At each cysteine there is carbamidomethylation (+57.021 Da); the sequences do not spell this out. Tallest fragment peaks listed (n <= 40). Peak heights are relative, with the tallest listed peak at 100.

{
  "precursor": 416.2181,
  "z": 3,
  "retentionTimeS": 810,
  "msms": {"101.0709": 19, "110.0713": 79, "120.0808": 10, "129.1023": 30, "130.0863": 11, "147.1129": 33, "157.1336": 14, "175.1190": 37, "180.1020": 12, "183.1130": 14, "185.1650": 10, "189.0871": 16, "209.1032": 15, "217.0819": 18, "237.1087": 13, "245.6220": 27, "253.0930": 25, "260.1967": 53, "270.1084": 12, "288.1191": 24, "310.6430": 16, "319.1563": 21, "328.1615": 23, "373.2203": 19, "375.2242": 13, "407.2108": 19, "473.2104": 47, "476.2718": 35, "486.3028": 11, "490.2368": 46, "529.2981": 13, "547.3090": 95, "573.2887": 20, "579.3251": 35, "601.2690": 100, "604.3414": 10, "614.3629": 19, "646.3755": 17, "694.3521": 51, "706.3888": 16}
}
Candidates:
1) SRNDQVATDLK: almost certain, 99%
Mods: none
Precursor error: +0.9 ppm
Intensity explained: 47%
Backbone bonds with an ion: 7 of 10
Neutral mass: 1245.632 Da
Identified fragments: 601.2690 is b5, 547.3090 is y5, 260.1967 is y2, 473.2104 is b4, 476.2718 is y4, 147.1129 is y1, 129.1023 is y1-H2O, 288.1191 is internal ATD, 101.0709 is imm. Q, 646.3755 is y6, 529.2981 is y5-H2O, 237.1087 is b4++, 375.2242 is y3, 270.1084 is internal ATD-H2O, 130.0863 is y1-NH3

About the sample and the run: The protease here was trypsin. The peptide ions were fragmented by HCD; the mass spectrometer was Orbitrap Exploris 480.